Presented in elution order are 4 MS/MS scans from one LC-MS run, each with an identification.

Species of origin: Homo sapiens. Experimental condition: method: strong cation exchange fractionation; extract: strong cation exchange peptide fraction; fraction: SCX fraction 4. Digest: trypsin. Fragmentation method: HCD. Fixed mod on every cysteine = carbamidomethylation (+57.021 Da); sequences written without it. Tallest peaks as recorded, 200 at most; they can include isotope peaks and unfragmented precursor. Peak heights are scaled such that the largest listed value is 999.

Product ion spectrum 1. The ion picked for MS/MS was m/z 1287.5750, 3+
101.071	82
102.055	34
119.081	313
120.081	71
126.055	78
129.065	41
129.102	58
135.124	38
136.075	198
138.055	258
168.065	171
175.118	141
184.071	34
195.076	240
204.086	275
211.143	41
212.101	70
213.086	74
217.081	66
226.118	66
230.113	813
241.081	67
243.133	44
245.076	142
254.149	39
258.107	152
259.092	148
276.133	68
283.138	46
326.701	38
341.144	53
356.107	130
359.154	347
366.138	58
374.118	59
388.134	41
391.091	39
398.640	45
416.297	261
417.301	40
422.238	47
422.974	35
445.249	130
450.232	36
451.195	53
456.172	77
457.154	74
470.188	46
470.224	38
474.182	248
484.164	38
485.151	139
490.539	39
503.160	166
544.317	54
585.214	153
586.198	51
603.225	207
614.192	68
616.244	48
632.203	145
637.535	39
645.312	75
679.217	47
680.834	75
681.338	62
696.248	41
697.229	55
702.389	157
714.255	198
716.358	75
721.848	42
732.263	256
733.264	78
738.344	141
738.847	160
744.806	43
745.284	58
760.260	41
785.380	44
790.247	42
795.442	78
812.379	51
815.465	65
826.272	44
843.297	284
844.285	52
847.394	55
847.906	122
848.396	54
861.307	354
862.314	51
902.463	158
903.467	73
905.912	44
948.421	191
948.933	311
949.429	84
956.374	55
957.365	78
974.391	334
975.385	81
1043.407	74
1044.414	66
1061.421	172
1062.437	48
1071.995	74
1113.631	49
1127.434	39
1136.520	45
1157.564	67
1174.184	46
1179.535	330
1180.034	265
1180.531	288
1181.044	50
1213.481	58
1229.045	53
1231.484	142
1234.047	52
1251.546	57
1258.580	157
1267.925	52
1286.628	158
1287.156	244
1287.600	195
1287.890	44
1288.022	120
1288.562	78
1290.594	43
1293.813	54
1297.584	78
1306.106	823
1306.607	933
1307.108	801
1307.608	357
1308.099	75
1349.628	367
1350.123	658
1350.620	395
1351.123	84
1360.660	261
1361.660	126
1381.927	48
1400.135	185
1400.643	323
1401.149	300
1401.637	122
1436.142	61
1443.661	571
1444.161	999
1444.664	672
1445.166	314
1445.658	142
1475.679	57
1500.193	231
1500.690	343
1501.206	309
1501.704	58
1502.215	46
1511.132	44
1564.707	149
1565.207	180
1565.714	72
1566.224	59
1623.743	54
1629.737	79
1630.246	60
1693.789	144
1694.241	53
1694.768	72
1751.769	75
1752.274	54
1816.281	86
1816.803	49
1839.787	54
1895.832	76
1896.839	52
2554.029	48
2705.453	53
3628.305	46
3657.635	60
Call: TQEDEEEISTSPGVSEFVSDAFDACNLNQEDLRK with an M+1 precursor - 0.90
Explained intensity: 68%; Order taken from the database: T1-Q2, P12-G13, S15-V18, S19-D20, A21-F22, C25-L27, N28-D31, L32-K34
Fragment assignments: 416.297 -> y_3, 902.463 -> y_7, 645.312 -> y_10++, 1360.660 -> y_11, 680.834 -> y_11++, 1475.679 -> y_12, 738.344 -> y_12++, 1693.789 -> y_14, 847.394 -> y_14++, 1895.832 -> y_16, 948.421 -> y_16++, 1179.535 -> y_20++, 1229.045 -> y_21++, 1306.106 -> y_23++, 1349.628 -> y_24++, 1400.135 -> y_25++, 1443.661 -> y_26++, 1500.193 -> y_27++, 1564.707 -> y_28++, 230.113 -> b_2, 359.154 -> b_3, 474.182 -> b_4, 603.225 -> b_5, 732.263 -> b_6, 861.307 -> b_7, 974.391 -> b_8, 1061.421 -> b_9, 129.102 -> y_1-H2O, 1297.584 -> y_23-NH3++, 212.101 -> b_2-H2O, 213.086 -> b_2-NH3, 341.144 -> b_3-H2O, 456.172 -> b_4-H2O, 457.154 -> b_4-NH3, 585.214 -> b_5-H2O, 586.198 -> b_5-NH3, 714.255 -> b_6-H2O, 843.297 -> b_7-H2O, 844.285 -> b_7-NH3, 956.374 -> b_8-H2O, 957.365 -> b_8-NH3, 1043.407 -> b_9-H2O, 1231.484 -> b_11-H2O, 2554.029 -> b_24-NH3, 217.081 -> int SE, 241.081 -> int EE-H2O, 243.133 -> int EI, 245.076 -> int ED, 254.149 -> int PGV, 258.107 -> int QE, 259.092 -> int EE, 356.107 -> int EDE-H2O, 374.118 -> int EDE, 388.134 -> int EEE, 470.224 -> int PGVSE, 503.160 -> int EDEE, 101.071 -> imm(Q), 102.055 -> imm(E), 120.081 -> imm(F), 417.301 -> y_3 13C, 681.338 -> y_11++ 13C, 733.264 -> b_6 13C, 738.847 -> y_12++ 13C, 862.314 -> b_7 13C, 903.467 -> y_7 13C, 1044.414 -> b_9-H2O 13C, 1180.034 -> y_20++ 13C, 1180.531 -> y_20++ 13C2, 1306.607 -> y_23++ 13C, 1307.108 -> y_23++ 13C2, 1307.608 -> y_23++ 13C3, 1350.123 -> y_24++ 13C, 1350.620 -> y_24++ 13C2, 1351.123 -> y_24++ 13C3, 1361.660 -> y_11 13C, 1400.643 -> y_25++ 13C, 1401.149 -> y_25++ 13C2, 1444.161 -> y_26++ 13C, 1444.664 -> y_26++ 13C2, 1445.166 -> y_26++ 13C3, 1500.690 -> y_27++ 13C, 1565.207 -> y_28++ 13C, 1565.714 -> y_28++ 13C2, 1566.224 -> y_28++ 13C3, 1896.839 -> y_16 13C

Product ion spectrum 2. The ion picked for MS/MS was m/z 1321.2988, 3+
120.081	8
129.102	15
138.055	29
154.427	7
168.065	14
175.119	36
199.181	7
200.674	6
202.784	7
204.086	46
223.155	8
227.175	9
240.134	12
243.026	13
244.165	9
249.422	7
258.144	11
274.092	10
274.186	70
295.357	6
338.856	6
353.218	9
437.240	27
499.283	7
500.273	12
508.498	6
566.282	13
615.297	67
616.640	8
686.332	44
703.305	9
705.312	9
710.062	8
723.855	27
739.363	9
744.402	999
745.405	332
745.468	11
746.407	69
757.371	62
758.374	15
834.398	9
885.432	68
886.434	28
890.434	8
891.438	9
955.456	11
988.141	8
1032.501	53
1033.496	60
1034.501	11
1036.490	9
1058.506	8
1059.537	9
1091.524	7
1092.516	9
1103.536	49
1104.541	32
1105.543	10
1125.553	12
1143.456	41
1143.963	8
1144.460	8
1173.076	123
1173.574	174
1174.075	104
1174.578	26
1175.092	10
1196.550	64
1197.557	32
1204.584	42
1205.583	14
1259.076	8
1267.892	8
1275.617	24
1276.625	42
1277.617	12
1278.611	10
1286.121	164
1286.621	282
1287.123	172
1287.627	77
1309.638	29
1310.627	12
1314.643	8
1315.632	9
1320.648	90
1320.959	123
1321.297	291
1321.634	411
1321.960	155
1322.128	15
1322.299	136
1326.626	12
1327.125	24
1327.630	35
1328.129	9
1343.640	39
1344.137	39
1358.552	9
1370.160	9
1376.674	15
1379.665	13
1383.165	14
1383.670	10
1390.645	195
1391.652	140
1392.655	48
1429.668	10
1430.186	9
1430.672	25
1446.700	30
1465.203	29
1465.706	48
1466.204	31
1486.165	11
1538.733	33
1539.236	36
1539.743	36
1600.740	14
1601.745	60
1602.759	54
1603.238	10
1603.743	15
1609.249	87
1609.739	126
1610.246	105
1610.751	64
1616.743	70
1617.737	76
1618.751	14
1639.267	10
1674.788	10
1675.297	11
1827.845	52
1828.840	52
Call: KEIEDAAQFATADPEPPLEELGYHIYSSDPPFEVR with an M+1 precursor - 0.90
Explained intensity: 85%; Order taken from the database: K1-E2, P14-E15, P16-E20, L21-Y23, S27-D29, P30-E33
Fragment assignments: 175.119 -> y_1, 274.186 -> y_2, 744.402 -> y_6, 1033.496 -> y_9, 1196.550 -> y_10, 1309.638 -> y_11, 1446.700 -> y_12, 723.855 -> y_12++, 890.434 -> y_15++, 1173.076 -> y_20++, 1286.121 -> y_22++, 1343.640 -> y_23++, 1429.668 -> y_25++, 1465.203 -> y_26++, 1538.733 -> y_27++, 1197.557 -> y_32+++, 258.144 -> b_2, 500.273 -> b_4, 615.297 -> b_5, 686.332 -> b_6, 757.371 -> b_7, 885.432 -> b_8, 1032.501 -> b_9, 1103.536 -> b_10, 1204.584 -> b_11, 1275.617 -> b_12, 1390.645 -> b_13, 1616.743 -> b_15, 1091.524 -> b_20++, 1326.626 -> b_24++, 1383.165 -> b_25++, 1609.249 -> b_29++, 1370.160 -> y_24-H2O++, 240.134 -> b_2-H2O, 353.218 -> b_3-H2O, 739.363 -> b_7-H2O, 1600.740 -> b_29-NH3++, 1320.959 -> precursor+++, 437.240 -> int EPPL, 566.282 -> int PPLEE, 120.081 -> imm(F), 745.405 -> y_6 13C, 746.407 -> y_6 13C2, 758.374 -> b_7 13C, 886.434 -> b_8 13C, 1034.501 -> y_9 13C, 1104.541 -> b_10 13C, 1105.543 -> b_10 13C2, 1173.574 -> y_20++ 13C, 1174.075 -> y_20++ 13C2, 1174.578 -> y_20++ 13C3, 1205.583 -> b_11 13C, 1276.625 -> b_12 13C, 1286.621 -> y_22++ 13C, 1287.123 -> y_22++ 13C2, 1287.627 -> y_22++ 13C3, 1321.297 -> precursor+++ 13C, 1321.634 -> precursor+++ 13C2, 1321.960 -> precursor+++ 13C3, 1327.125 -> b_24++ 13C, 1327.630 -> b_24++ 13C2, 1328.129 -> b_24++ 13C3, 1344.137 -> y_23++ 13C, 1383.670 -> b_25++ 13C, 1391.652 -> b_13 13C, 1392.655 -> b_13 13C2, 1465.706 -> y_26++ 13C, 1466.204 -> y_26++ 13C2, 1539.236 -> y_27++ 13C, 1539.743 -> y_27++ 13C2, 1609.739 -> b_29++ 13C, 1610.246 -> b_29++ 13C2, 1610.751 -> b_29++ 13C3, 1617.737 -> b_15 13C, 1618.751 -> b_15 13C2

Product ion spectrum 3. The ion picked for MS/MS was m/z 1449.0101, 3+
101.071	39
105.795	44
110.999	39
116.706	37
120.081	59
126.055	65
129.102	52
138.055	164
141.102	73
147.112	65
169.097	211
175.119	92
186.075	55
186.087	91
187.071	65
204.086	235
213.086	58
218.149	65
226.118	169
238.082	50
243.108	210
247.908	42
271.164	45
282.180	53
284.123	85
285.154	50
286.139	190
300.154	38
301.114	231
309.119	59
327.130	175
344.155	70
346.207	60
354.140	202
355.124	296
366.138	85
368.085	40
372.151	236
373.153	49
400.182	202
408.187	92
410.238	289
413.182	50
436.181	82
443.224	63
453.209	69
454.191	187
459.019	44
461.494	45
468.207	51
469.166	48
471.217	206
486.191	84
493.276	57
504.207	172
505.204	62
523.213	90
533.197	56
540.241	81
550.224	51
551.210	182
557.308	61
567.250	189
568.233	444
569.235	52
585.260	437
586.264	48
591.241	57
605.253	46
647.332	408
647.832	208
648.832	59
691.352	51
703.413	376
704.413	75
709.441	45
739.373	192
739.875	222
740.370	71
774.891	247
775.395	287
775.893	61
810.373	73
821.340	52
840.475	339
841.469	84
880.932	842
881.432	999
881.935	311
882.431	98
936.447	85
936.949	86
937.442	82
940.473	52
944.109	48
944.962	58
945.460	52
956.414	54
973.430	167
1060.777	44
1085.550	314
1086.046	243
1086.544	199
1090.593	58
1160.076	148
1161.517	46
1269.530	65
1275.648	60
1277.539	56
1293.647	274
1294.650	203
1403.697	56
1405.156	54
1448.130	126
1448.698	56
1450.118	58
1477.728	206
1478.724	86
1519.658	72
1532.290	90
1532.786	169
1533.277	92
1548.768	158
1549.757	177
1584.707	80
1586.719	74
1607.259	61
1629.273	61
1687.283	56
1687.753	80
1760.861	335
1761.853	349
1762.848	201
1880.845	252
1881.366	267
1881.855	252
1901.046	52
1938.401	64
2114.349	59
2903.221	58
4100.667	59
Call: ANGEVNPQYDSTFLFDN(+0.98)DFPALQPDAPSPGPSDHPLFQAK - 0.85; ANGEVNPQYDSTFLFDNDFPALQPDAPSPGPSDHPLFQAK with an M+1 precursor - 0.10
Explained intensity: 71%; Order taken from the database: A1-N2, P7-Q8, S11-L14, F15-F19, P20-L22, P24-D25, P27-S28, P29-D33, P35-L36
Fragment assignments, assuming the first: 147.112 -> y_1, 218.149 -> y_2, 346.207 -> y_3, 493.276 -> y_4, 703.413 -> y_6, 840.475 -> y_7, 1293.647 -> y_12, 647.332 -> y_12++, 1477.728 -> y_14, 739.373 -> y_14++, 1548.768 -> y_15, 774.891 -> y_15++, 1760.861 -> y_17, 880.932 -> y_17++, 944.962 -> y_18++, 1085.550 -> y_21++, 1405.156 -> y_26++, 1629.273 -> y_30++, 186.087 -> b_2, 243.108 -> b_3, 372.151 -> b_4, 471.217 -> b_5, 585.260 -> b_6, 810.373 -> b_8, 973.430 -> b_9, 129.102 -> y_1-H2O, 1275.648 -> y_12-H2O, 936.447 -> y_18-NH3++, 354.140 -> b_4-H2O, 355.124 -> b_4-NH3, 453.209 -> b_5-H2O, 454.191 -> b_5-NH3, 567.250 -> b_6-H2O, 568.233 -> b_6-NH3, 956.414 -> b_9-NH3, 1519.658 -> b_14-NH3, 344.155 -> a_4, 443.224 -> a_5, 141.102 -> int PA-CO, 169.097 -> int PA, 187.071 -> int GE, 213.086 -> int PD, 226.118 -> int PQ, 282.180 -> int PAL, 284.123 -> int PDA, 286.139 -> int GEV, 301.114 -> int NGE, 400.182 -> int NGEV, 410.238 -> int PALQ, 468.207 -> int PDAPS, 504.207 -> int PQYD, 557.308 -> int PLFQA, 591.241 -> int PQYDS, 101.071 -> imm(Q), 120.081 -> imm(F), 373.153 -> b_4 13C, 569.235 -> b_6-NH3 13C, 586.264 -> b_6 13C, 647.832 -> y_12++ 13C, 704.413 -> y_6 13C, 739.875 -> y_14++ 13C, 740.370 -> y_14++ 13C2, 775.395 -> y_15++ 13C, 775.893 -> y_15++ 13C2, 881.432 -> y_17++ 13C, 881.935 -> y_17++ 13C2, 882.431 -> y_17++ 13C3, 936.949 -> y_18-NH3++ 13C, 937.442 -> y_18-NH3++ 13C2, 945.460 -> y_18++ 13C, 1086.046 -> y_21++ 13C, 1086.544 -> y_21++ 13C2, 1294.650 -> y_12 13C, 1478.724 -> y_14 13C, 1761.853 -> y_17 13C, 1762.848 -> y_17 13C2

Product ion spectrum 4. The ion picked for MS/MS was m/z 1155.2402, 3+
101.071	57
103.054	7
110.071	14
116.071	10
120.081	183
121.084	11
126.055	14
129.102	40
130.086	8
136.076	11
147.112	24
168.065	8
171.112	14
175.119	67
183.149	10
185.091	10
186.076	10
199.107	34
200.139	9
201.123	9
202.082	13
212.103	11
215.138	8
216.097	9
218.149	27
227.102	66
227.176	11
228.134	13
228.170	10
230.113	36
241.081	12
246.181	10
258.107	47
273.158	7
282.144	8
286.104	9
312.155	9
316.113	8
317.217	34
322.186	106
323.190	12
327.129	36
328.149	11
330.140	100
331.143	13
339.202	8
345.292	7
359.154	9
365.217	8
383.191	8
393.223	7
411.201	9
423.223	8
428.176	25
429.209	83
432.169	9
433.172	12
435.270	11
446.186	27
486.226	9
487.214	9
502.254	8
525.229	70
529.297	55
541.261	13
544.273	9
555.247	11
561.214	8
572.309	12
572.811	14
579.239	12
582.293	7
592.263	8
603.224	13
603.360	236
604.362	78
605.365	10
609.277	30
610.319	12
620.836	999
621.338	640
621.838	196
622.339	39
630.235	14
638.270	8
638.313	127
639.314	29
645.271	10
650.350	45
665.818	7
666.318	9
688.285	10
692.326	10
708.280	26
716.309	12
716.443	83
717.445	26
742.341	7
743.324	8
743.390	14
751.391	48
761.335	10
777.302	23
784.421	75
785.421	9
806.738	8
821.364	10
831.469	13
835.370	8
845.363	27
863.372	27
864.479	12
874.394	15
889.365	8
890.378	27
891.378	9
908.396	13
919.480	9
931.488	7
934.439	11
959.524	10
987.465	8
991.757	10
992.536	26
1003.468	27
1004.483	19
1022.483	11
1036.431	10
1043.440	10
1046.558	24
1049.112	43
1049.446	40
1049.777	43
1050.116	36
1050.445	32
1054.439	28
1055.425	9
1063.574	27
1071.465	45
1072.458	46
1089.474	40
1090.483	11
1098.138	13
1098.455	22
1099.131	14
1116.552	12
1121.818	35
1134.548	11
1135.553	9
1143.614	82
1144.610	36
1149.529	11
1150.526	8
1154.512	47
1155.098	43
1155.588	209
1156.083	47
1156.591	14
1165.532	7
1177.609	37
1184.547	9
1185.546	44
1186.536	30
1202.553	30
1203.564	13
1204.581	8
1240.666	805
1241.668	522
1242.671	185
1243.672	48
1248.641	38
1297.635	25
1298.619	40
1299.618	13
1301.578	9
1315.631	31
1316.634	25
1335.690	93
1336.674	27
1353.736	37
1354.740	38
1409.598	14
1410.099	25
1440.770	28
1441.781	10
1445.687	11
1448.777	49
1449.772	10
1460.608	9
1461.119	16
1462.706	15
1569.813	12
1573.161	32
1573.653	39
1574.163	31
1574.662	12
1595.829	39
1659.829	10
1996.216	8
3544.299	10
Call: NSQVGSDNSSILLFDSTQESLPPSQDIPAIFR with an M+1 precursor - 0.90
Explained intensity: 67%; Order taken from the database: N1-S2, S6-D7, N8-S9, S10-I11, D15-Q18, P28-A29
Fragment assignments: 175.119 -> y_1, 322.186 -> y_2, 435.270 -> y_3, 603.360 -> y_5, 716.443 -> y_6, 831.469 -> y_7, 959.524 -> y_8, 1046.558 -> y_9, 1143.614 -> y_10, 572.309 -> y_10++, 1240.666 -> y_11, 620.836 -> y_11++, 1353.736 -> y_12, 1440.770 -> y_13, 1569.813 -> y_14, 202.082 -> b_2, 330.140 -> b_3, 429.209 -> b_4, 486.226 -> b_5, 688.285 -> b_7, 889.365 -> b_9, 1089.474 -> b_11, 1202.553 -> b_12, 1315.631 -> b_13, 1462.706 -> b_14, 411.201 -> b_4-H2O, 555.247 -> b_6-H2O, 1071.465 -> b_11-H2O, 1072.458 -> b_11-NH3, 1184.547 -> b_12-H2O, 1185.546 -> b_12-NH3, 1297.635 -> b_13-H2O, 1298.619 -> b_13-NH3, 1445.687 -> b_14-NH3, 185.091 -> int PS, 200.139 -> int QV-CO, 201.123 -> int SI, 212.103 -> int TQ-H2O, 216.097 -> int SQ, 227.176 -> int IL, 228.134 -> int QV, 230.113 -> int TQ, 258.107 -> int QE, 282.144 -> int PPS, 359.154 -> int TQE, 428.176 -> int PSQD, 432.169 -> int DSTQ, 446.186 -> int STQE, 525.229 -> int PPSQD, 541.261 -> int PSQDI, 101.071 -> imm(Q), 120.081 -> imm(F), 121.084 -> imm(F) 13C, 323.190 -> y_2 13C, 331.143 -> b_3 13C, 572.811 -> y_10++ 13C, 604.362 -> y_5 13C, 605.365 -> y_5 13C2, 621.338 -> y_11++ 13C, 621.838 -> y_11++ 13C2, 622.339 -> y_11++ 13C3, 717.445 -> y_6 13C, 1090.483 -> b_11 13C, 1144.610 -> y_10 13C, 1203.564 -> b_12 13C, 1241.668 -> y_11 13C, 1242.671 -> y_11 13C2, 1243.672 -> y_11 13C3, 1299.618 -> b_13-NH3 13C, 1316.634 -> b_13 13C, 1354.740 -> y_12 13C, 1441.781 -> y_13 13C
Apparently also in the isolation window: LTADDEAFLSANAGAILSQFEK [z=2] - 147.112 -> y_1, 215.138 -> b_2, 423.223 -> y_3, 638.313 -> y_5, 645.271 -> b_6, 716.309 -> b_7, 751.391 -> y_6, 863.372 -> b_8, 864.479 -> y_7, 992.536 -> y_9, 1063.574 -> y_10, 1177.609 -> y_11, 1335.690 -> y_13, 1448.777 -> y_14, 1595.829 -> y_15